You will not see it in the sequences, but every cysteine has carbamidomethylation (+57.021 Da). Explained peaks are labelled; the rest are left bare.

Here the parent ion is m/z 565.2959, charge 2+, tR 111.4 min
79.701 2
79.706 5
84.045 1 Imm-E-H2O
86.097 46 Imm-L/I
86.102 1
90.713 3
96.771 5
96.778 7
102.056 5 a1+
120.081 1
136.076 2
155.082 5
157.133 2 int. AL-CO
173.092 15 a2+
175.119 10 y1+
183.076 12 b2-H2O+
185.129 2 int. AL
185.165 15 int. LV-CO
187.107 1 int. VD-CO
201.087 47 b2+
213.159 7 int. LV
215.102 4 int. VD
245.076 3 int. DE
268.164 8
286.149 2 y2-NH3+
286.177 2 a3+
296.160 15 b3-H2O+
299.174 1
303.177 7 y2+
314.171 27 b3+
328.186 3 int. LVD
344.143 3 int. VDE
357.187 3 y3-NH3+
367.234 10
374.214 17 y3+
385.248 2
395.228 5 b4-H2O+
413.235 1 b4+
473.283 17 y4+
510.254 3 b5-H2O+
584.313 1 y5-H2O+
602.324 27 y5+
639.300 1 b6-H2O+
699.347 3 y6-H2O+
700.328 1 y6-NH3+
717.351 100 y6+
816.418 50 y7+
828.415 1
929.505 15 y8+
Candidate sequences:
1. EALVDEVAQR, confident
Modifications: none
Matched intensity: 90%
Observed mass: 1128.577 Da
Stretches of unproven order: E1-A2

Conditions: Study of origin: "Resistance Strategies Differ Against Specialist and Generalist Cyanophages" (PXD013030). The sample: organism: Synechococcus; treatment: cyanophage infection. Peptides were produced with trypsin as the protease. MS/MS on Q Exactive, fragmentation by HCD.